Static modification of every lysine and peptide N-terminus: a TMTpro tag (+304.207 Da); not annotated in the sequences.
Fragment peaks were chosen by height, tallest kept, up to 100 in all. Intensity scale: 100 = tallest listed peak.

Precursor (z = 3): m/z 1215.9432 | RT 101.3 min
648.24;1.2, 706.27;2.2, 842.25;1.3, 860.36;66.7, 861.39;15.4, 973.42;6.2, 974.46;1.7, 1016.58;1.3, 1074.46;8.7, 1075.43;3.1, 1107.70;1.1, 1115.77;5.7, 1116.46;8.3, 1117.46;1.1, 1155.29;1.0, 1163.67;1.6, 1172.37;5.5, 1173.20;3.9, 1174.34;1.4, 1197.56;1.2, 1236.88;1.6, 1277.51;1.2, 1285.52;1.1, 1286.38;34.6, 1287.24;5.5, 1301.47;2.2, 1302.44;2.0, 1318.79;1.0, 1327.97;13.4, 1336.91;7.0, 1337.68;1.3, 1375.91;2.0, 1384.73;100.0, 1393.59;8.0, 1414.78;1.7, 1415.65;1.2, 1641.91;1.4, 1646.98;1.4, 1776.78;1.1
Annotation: 860.36 y7+, 973.42 y8+, 1074.46 y9+, 1301.47 y11+, 706.27 b4+, 1116.46 b19++, 1286.38 b22++, 1336.91 b23++, 1393.59 b24++, 1327.97 b23-H2O++, 1384.73 b24-H2O++, 861.39 y7+ M+1, 974.46 y8+ M+1, 1075.43 y9+ M+1, 1302.44 y11+ M+1
Likeliest peptide: INSSPNVNTTASGVEDLNIIQVTIPDDDNER picked at isotope +1
Est. probability: 0.60
Also possible: INSSPNVN[Deamidated]TTASGVEDLNIIQVTIPDDDNER (confidence 0.10); INSSPNVNTTASGVEDLNIIQ[Deamidated]VTIPDDDNER (confidence 0.10)
Observed mass: 3644.808 Da (M+1 peak)

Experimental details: Species sampled: Mus musculus. Proteins were subjected to digestion with trypsin. The instrument was Orbitrap Fusion Lumos, and the fragmentation method was CID. Fragments were measured at unit resolution, so match them within 0.5 m/z.